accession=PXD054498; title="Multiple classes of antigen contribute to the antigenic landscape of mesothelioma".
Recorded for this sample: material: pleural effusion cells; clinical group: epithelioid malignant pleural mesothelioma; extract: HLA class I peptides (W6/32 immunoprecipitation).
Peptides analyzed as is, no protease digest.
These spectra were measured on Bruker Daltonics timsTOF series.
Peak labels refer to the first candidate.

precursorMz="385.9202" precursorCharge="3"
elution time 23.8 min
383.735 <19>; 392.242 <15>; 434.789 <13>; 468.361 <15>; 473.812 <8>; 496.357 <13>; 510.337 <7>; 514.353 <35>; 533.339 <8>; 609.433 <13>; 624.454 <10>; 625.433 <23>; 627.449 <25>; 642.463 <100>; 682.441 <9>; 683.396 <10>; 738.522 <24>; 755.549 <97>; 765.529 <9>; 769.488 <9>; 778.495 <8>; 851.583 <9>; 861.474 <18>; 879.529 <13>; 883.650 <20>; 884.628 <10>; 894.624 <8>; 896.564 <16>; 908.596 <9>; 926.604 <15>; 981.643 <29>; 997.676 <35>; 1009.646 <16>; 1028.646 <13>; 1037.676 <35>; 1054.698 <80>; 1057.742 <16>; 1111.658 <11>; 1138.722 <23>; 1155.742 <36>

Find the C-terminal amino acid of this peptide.
Lysine, K.

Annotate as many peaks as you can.
642.463: y5 | 755.549: y6 +I | 883.650: y7 +K | 997.676: y8 +N | 1054.698: y9 +G | 392.242: b7²⁺ | 896.564: b8 +I | 1009.646: b9 +L | 625.433: y5-NH3 | 738.522: y6-NH3 | 1037.676: y9-NH3 | 383.735: b7-NH3²⁺ | 879.529: b8-NH3 | 981.643: a9 | 1155.742: precursor | 496.357: int. ILRI

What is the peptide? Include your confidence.
1. TGNKILRILK [0.99]

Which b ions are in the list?
b7, b8 and b9.

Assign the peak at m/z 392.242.
The peak at m/z 392.242 comes from b7²⁺, that is, the first 7 residues (TGNKILR), charge 2+.